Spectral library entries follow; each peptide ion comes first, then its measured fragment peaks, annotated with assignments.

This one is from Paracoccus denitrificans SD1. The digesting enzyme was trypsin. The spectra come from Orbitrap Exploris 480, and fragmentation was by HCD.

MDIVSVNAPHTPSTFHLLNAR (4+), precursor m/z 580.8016
```text
(247.0746, 100) <b2+>
(1155.6272, 72) <y10+>
(863.3909, 66)
(745.8973, 66) <y13++>
(764.3228, 65)
(621.3292, 55) <y17+++>
(235.1190, 51) <int(PH)>
(778.5183, 51)
(201.1232, 50) <int(DI-CO)>
(707.4785, 49)
(831.4719, 48)
(608.4127, 47)
(931.4886, 44) <y17++>
(586.3670, 39) <y5+>
(736.8912, 35) <y13-H2O++>
(229.1182, 30) <int(DI)>
(219.0800, 29) <a2+>
(187.1078, 29) <int(VS)>
(473.2821, 29) <y4+>
(360.1586, 29) <b3+>
(185.1647, 27) <int(IV-CO)>
(838.4316, 25) <y15++>
(1256.6724, 24) <y11+>
(362.2167, 24) <y6++>
(301.1508, 23) <int(SVN)>
(962.4618, 23)
(877.5902, 23)
(723.4261, 22) <y6+>
(649.2953, 22)
(497.5999, 22) <y13+++>
(628.8397, 20) <y11++>
(654.3502, 19) <y18+++>
(578.3179, 19) <y10++>
(201.0690, 19)
(183.1126, 19)
(1033.4945, 18)
(688.3616, 18) <y12-H2O++>
(416.2398, 18)
(559.2916, 18) <y15+++>
(981.0234, 17) <y18++>
(697.3701, 16) <y12++>
(412.2916, 16)
(372.1881, 15) <int(SVNA)>
(922.9724, 15) <y17-NH3++>
(336.1669, 14) <int(PHT)>
(244.1662, 13)
(389.7619, 13)
(960.5184, 13)
(592.3187, 12) <y16+++>
(888.4692, 12) <y16++ isotope>
(213.1595, 12) <int(IV)>
(781.4156, 11) <y14++>
(239.1141, 11) <int(HT)>
(174.0581, 10)
(1238.6526, 10)
(829.9311, 10) <y15-NH3++>
(922.4803, 10) <y17-H2O++>
(367.2343, 9)
(175.1192, 9) <y1+>
(354.2449, 9)
(417.7285, 9)
(887.9730, 9) <y16++>
(491.5957, 8)
(312.1553, 8)
```
Confidence in the match: near certain, 99%

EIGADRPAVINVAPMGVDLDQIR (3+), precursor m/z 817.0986
```text
(1143.5817, 100) <y10+>
(915.4874, 29) <y8+>
(572.2949, 28) <y10++>
(1306.7129, 27) <b13+>
(1136.6046, 20) <b11+>
(568.8060, 17) <b11++>
(1011.4745, 17)
(891.4678, 15) <b9-H2O+>
(1214.6193, 15) <y11+>
(1022.5603, 13) <b10+>
(909.4774, 13) <b9+>
(215.1388, 13) <a2+>
(1046.5283, 13) <y9+>
(759.3995, 12) <y6+>
(894.4792, 12)
(644.3723, 11) <y5+>
(228.1341, 11) <int(IN)>
(618.3389, 8) <b12++>
(416.2605, 8) <y3+>
(201.1053, 8) <int(PM-CO)>
(1278.7144, 8) <a13+>
(1235.6724, 6) <b12+>
(1207.6750, 5) <a12+>
(1118.5991, 5) <b11-H2O+>
(858.4716, 5) <y7+>
(607.8140, 5) <y11++>
(1004.5493, 5) <b10-H2O+>
(511.7840, 5) <b10++>
(243.1336, 5) <b2+>
(229.1004, 5) <int(PM)>
(286.1207, 4) <int(PMG)>
(186.1238, 4) <int(NV-CO)>
(1104.0878, 4) <y21++>
(531.2891, 4) <y4+>
(175.1190, 3) <y1+>
(214.1185, 3) <int(NV)>
(956.5279, 3)
(1124.5601, 3)
(792.3977, 3) <b8-H2O+>
(609.3372, 3) <b12-H2O++>
(512.2777, 3)
(667.3563, 3)
(1119.6160, 3)
(455.2432, 3) <b9++>
(327.2032, 3) <int(VIN)>
(1208.6931, 3)
(398.2401, 3) <int(AVIN)>
(1294.6709, 3)
(780.4327, 3)
(197.1282, 3)
(881.4763, 3)
(1064.5775, 3)
(559.8004, 2) <b11-H2O++>
(993.5386, 2)
(385.1893, 2) <int(PMGV)>
(1289.6885, 2) <b13-NH3+>
(169.0970, 2) <int(PA)>
(502.7797, 2) <b10-H2O++>
(994.5550, 2)
(1126.5629, 2) <y10-NH3+>
(285.1554, 2) <int(NVA)>
(766.4198, 2)
(504.2820, 2)
(288.2025, 2) <y2+>
```
Confidence in the match: near certain, 99%

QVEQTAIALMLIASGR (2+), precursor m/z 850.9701
```text
(931.5391, 100) <y9+>
(286.1393, 81)
(1044.6183, 61) <y10+>
(1473.8108, 55) <y14+>
(200.1395, 54) <a2+>
(136.0758, 52)
(1216.7031, 51) <y12+>
(1115.6627, 50) <y11+>
(187.0710, 47)
(841.9676, 45) <precursor-H2O++>
(1064.5337, 41)
(834.4412, 41)
(860.5049, 39) <y8+>
(1344.7859, 35) <y13+>
(717.3768, 34)
(120.0812, 33)
(147.1132, 32)
(963.4844, 31)
(747.4149, 29) <y7+>
(417.1794, 28)
(503.2962, 28) <y5+>
(228.1338, 28) <b2+>
(215.1388, 27)
(374.2403, 25)
(1000.5322, 24)
(551.2487, 23)
(357.1767, 22) <b3+>
(129.1020, 22)
(622.2853, 22)
(175.1187, 22) <y1+>
(183.1128, 22)
(390.2079, 21) <y4+>
(360.1586, 20)
(770.4416, 18)
(246.1811, 17)
(243.1341, 17)
(945.4865, 17)
(159.0762, 17) <int(AS)>
(548.2197, 16)
(1306.6626, 16)
(899.4765, 15)
(872.4012, 15)
(339.1662, 15) <b3-H2O+>
(763.3962, 15)
(985.4765, 15)
(130.0862, 14)
(487.3239, 14)
(201.1229, 14)
(1178.6149, 14)
(317.2190, 13)
(231.1169, 13)
(467.2226, 13) <b4-H2O+>
(159.0907, 11)
(1470.7135, 8)
(1082.5471, 8)
(211.1073, 8) <b2-NH3+>
(729.3759, 8)
(647.2821, 8)
(505.2980, 8)
(258.1081, 8) <int(EQ)>
(263.0881, 8)
(1113.6154, 8)
(634.3602, 7)
(1177.6003, 7)
```
Confidence in the match: near certain, 99%

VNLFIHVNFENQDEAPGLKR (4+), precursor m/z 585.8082
```text
(570.3720, 100) <y5+>
(803.4444, 54)
(500.2861, 48)
(285.6896, 48) <y5++>
(214.1184, 44) <b2+>
(885.4781, 34) <y8+>
(641.4095, 34) <y6+>
(169.1334, 30)
(770.4529, 27) <y7+>
(175.1189, 27) <y1+>
(197.1284, 25)
(999.5660, 22)
(943.4399, 22)
(1000.5544, 19)
(732.4094, 18)
(199.1804, 16)
(268.1656, 16) <int(PGL)>
(169.0973, 16) <int(AP)>
(197.0919, 15) <b2-NH3+>
(200.1394, 14) <y3-NH3++>
(473.3196, 14) <y4+>
(321.2081, 13) <y6++>
(488.2825, 12)
(429.2498, 12)
(601.3677, 11)
(1114.5706, 10)
(1001.5312, 10)
(228.1346, 10) <int(NL)>
(877.4386, 9) <y15++>
(564.2952, 9) <y10++>
(724.4190, 9) <b6+>
(902.5099, 9)
(327.2017, 9) <b3+>
(808.9072, 8) <y14++>
(171.1132, 8) <int(GL)>
(921.5400, 8)
(793.4840, 8)
(1127.5802, 8) <y10+>
(243.1088, 7) <int(NQ)>
(759.3685, 7) <y13++>
(261.1597, 7) <int(LF)>
(887.4500, 7)
(375.2016, 7) <int(NLF)>
(700.3437, 7)
(498.7608, 7) <y9-NH3++>
(233.1646, 7) <int(LF-CO)>
(498.2615, 7)
(226.0818, 6)
(1013.5260, 6)
(245.0759, 6) <int(DE)>
(186.1239, 6) <a2+>
(251.1499, 6) <int(IH)>
(709.7064, 6) <y18+++>
(920.5120, 6)
(282.1802, 6)
(376.7259, 6) <y7-H2O++>
(959.4653, 5)
(398.2173, 5) <int(FIH)>
(623.3168, 5)
(452.2685, 5)
(399.2081, 5)
(792.4785, 5)
(213.1598, 5)
(443.2434, 5) <y8++>
```
Confidence in the match: near certain, 99%

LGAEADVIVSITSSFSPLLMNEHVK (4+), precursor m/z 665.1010
```text
(1080.5854, 100) <y9+>
(656.3260, 76) <b7+>
(648.4388, 60)
(503.2949, 55)
(769.4094, 45) <b8+>
(1167.6201, 44) <y10+>
(757.3652, 38) <y6+>
(557.2596, 33) <b6+>
(877.4468, 30)
(277.2159, 30)
(540.7953, 30) <y9++>
(870.4516, 29) <y7+>
(758.3583, 24)
(258.1083, 22) <int(GAE)>
(877.9351, 22)
(626.3242, 21) <y5+>
(937.4965, 21) <b10-H2O+>
(1169.6057, 19)
(795.4036, 19) <y14++>
(795.8929, 18)
(304.1285, 17) <int(SSF-H2O)>
(371.1914, 16) <b4+>
(627.3159, 16)
(658.6553, 15)
(543.2404, 15)
(322.2450, 15)
(539.2399, 13) <b6-H2O+>
(469.2552, 12)
(322.1406, 9) <int(SSF)>
(628.3283, 9) <a7+>
(512.2894, 9) <y4+>
(1590.7856, 9)
(701.8642, 9)
(1314.6844, 9) <y11+>
(616.3771, 8)
(221.1383, 8)
(745.3734, 8)
(383.2367, 8) <y3+>
(207.1121, 8) <int(SF-CO)>
(584.3167, 8) <y10++>
(333.1893, 8)
(282.1799, 8)
(185.1285, 8)
(984.5187, 8) <y8+ isotope>
(385.2075, 7)
(698.3614, 7)
(895.4564, 7) <y16++>
(744.8788, 7) <y13++>
(786.3992, 7) <y14-H2O++>
(235.1086, 7) <int(SF)>
(233.1890, 7)
(399.2270, 7)
(492.2108, 6)
(983.5241, 6) <y8+>
(321.2419, 6)
(215.1390, 6) <int(IT)>
(187.1080, 6) <int(VS)>
(1118.5792, 6)
(1589.7986, 6) <y14+>
(444.1692, 6)
(185.1652, 6)
(187.1449, 6) <int(IT-CO)>
(1401.7075, 6) <y12+>
(242.1499, 6) <b3+>
```
Confidence in the match: near certain, 99%

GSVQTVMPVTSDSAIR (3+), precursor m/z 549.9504
```text
(585.3715, 100)
(684.4401, 45)
(749.3782, 45) <y7+>
(299.0983, 25)
(398.1661, 22)
(783.5090, 22)
(648.3306, 20) <y6+>
(136.0757, 16)
(175.1188, 14) <y1+>
(945.4993, 14) <y9+>
(169.1335, 14)
(317.1096, 14)
(446.2725, 14) <y4+>
(230.0776, 13)
(143.1181, 12)
(173.0556, 10)
(226.1182, 9) <b3-H2O+>
(416.1759, 9)
(197.1285, 9)
(561.2983, 7) <y5+>
(870.5432, 7)
(129.1023, 7)
(370.1729, 7)
(554.2946, 7) <b6-H2O+>
(473.2525, 6) <y9++>
(703.3474, 6) <b7+>
(201.1234, 5)
(145.0607, 5) <b2+>
(685.3315, 5) <b7-H2O+>
(228.1337, 5)
(244.1293, 5) <b3+>
(848.4451, 5) <y8+>
(120.0810, 5)
(293.1886, 5)
(311.1711, 4) <int(VQT-H2O)>
(239.0948, 4)
(289.1136, 4)
(732.3488, 4) <y7-NH3+>
(774.4178, 4)
(173.1283, 4)
(170.0595, 4)
(147.1124, 4)
(353.1447, 4)
(187.1075, 4)
(464.2482, 4) <y9-H2O++>
(388.1832, 3)
(171.1125, 3)
(538.7756, 3) <y10++>
(380.1552, 3)
(389.2498, 3)
(298.1765, 3) <int(PVT)>
(572.3045, 3) <b6+>
(469.2391, 3)
(824.8497, 3)
(455.2278, 3) <b5-H2O+>
(212.1027, 3)
(161.0918, 3)
(207.1118, 3)
(284.1227, 2)
(329.1814, 2) <int(VQT)>
(497.2300, 2)
(769.3322, 2)
(927.5374, 2)
(661.3046, 2)
```
Confidence in the match: near certain, 99%